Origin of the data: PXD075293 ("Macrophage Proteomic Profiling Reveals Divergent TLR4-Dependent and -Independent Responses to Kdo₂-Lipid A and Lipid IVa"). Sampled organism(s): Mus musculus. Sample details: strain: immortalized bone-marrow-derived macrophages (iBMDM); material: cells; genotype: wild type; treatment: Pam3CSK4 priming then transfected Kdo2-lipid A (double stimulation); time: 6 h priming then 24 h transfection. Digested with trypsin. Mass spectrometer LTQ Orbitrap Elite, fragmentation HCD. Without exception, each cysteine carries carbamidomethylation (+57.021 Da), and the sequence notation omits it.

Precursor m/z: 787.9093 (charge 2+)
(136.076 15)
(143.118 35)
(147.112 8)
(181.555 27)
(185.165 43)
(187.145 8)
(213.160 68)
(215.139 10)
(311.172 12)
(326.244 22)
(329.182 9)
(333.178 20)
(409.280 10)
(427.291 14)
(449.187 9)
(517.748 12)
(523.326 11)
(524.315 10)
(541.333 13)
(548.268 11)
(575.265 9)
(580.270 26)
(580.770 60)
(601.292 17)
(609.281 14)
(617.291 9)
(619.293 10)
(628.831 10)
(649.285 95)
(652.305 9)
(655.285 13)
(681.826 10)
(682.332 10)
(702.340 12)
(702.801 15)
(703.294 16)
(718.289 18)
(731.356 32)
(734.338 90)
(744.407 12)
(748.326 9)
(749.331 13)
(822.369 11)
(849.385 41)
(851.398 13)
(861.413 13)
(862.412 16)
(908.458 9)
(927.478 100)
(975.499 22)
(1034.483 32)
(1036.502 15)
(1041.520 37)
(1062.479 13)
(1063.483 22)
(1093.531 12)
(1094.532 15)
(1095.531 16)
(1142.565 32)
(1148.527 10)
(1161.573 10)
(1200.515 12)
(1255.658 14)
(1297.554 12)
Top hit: IVLTNP(ox)VCTEVGEK
Confidence: 75%
Could also be: none found
Peak annotations:
m/z 147.112: y1
m/z 185.165: a2
m/z 213.160: b2
m/z 311.172: internal-LTN-H2O
m/z 326.244: b3
m/z 329.182: internal-LTN
m/z 333.178: y3
m/z 409.280: b4-H2O
m/z 427.291: b4
m/z 517.748: y9^2
m/z 523.326: b5-H2O
m/z 524.315: b5-NH3
m/z 541.333: b5
m/z 681.826: y12^2
m/z 682.332: y12^2 isotope
m/z 731.356: y13^2
m/z 822.369: y7
m/z 1034.483: y9
m/z 1148.527: y10